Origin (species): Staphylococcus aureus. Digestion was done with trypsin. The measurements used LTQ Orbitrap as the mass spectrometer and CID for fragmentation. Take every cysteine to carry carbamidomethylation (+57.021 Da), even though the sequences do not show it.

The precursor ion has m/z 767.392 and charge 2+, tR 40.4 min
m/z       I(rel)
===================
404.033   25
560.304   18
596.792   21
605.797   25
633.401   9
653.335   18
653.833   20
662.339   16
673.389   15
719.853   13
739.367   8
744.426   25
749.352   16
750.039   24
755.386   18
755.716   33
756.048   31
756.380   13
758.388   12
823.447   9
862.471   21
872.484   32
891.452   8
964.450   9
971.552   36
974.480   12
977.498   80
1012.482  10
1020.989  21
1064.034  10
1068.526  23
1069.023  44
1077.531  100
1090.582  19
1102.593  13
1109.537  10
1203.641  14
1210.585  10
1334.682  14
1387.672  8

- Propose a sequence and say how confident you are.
  AQMTMVQAINDALK (high)

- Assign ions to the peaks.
  560.304 [y5] | 673.389 [y6] | 744.426 [y7] | 872.484 [y8] | 971.552 [y9] | 1102.593 [y10] | 1203.641 [y11] | 1334.682 [y12] | 974.480 [b9] | 1387.672 [b13] | 758.388 [p-18(2+)]